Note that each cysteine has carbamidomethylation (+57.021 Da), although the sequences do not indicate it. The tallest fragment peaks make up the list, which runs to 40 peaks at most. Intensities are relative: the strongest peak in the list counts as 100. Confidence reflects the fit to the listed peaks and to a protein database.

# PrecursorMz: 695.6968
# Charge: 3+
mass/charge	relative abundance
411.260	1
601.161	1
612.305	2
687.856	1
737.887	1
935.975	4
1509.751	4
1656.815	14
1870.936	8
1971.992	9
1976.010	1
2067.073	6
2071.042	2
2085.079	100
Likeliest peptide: ITK[+86.0368]FENAFLSHVISQHQ
Certainty: 40%
Competing matches: another sequence or form (60%)
Fragment assignments: b3-H2O 411.260, y5 612.305, b11^2 687.856, y15^2 935.975, y13 1509.751, y14 1656.815, y15 1870.936, y16 1971.992, p 2085.079

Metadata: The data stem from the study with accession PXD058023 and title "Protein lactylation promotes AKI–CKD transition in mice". The sample is from Mus musculus. Sample conditions: material: kidney. Proteins were subjected to digestion with trypsin. Tandem mass spectra were obtained on timsTOF Pro. Processing: isotope clusters collapsed and converted to charge 1; other peaks left as measured.